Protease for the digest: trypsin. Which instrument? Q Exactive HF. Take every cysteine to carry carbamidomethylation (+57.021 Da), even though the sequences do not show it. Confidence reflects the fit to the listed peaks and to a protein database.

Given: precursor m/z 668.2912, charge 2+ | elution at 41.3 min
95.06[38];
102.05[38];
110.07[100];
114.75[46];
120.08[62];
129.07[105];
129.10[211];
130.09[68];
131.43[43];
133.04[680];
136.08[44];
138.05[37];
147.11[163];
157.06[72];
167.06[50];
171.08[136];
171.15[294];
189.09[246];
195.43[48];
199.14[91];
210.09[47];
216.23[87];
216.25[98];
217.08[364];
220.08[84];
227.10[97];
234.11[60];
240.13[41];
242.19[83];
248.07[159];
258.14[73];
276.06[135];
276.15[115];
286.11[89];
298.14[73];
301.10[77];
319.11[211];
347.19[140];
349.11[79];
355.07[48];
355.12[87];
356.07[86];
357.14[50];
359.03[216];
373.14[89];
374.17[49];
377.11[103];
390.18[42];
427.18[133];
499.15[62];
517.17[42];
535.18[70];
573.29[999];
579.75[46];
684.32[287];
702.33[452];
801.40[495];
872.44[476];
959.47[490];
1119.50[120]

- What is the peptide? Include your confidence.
  TDCSAVEPEAEK (firm, 99%)

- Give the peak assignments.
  [(573.29, "y5"), (133.04, "imm. C(cam)"), (801.40, "y7"), (959.47, "y9"), (872.44, "y8"), (702.33, "y6"), (217.08, "b2"), (684.32, "y6-H2O"), (189.09, "a2"), (319.11, "internal CSA"), (129.10, "y1-H2O"), (147.11, "y1"), (248.07, "internal CS"), (347.19, "y3"), (276.06, "internal DC"), (427.18, "internal EPEA"), (1119.50, "y10"), (276.15, "y2"), (377.11, "b3"), (227.10, "internal EP"), (220.08, "internal CS-CO"), (349.11, "a3"), (301.10, "internal CSA-H2O"), (298.14, "internal PEA"), (258.14, "y2-H2O"), (535.18, "b5"), (130.09, "y1-NH3"), (517.17, "b5-H2O"), (102.05, "imm. E")]

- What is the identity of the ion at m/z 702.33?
  The ion at m/z 702.33 is y6, corresponding to the last 6 residues (EPEAEK), charge 1+.

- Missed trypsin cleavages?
  Zero.